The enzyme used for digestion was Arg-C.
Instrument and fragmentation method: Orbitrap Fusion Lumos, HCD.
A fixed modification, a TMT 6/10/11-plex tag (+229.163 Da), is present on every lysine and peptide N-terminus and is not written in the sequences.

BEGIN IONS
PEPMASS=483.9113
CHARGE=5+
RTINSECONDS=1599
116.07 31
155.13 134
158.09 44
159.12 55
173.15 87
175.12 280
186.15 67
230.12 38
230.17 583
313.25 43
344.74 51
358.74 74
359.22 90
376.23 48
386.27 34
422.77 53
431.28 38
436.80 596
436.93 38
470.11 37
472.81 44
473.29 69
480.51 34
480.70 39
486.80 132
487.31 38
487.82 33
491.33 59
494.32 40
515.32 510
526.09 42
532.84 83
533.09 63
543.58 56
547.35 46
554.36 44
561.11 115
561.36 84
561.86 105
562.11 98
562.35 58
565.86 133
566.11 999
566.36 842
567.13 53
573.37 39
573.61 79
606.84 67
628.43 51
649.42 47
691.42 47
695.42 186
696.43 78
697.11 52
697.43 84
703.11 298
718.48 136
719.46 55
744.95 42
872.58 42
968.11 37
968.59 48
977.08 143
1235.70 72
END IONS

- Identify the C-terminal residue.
  R = arginine.

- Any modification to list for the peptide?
  No.

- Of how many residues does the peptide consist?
  12 amino acid residues.

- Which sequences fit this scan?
  EKQQVKDVQKLR
Confidence: 0.99

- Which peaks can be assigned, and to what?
  436.80: y5(2+)
230.17: whole tag
515.32: b7(3+)
175.12: y1
486.80: b4(2+)
358.74: b2(2+)
422.77: b3(2+)
628.43: y3-NH3
158.09: y1-NH3
872.58: y5
494.32: y6(2+)
480.51: prec-NH3(5+)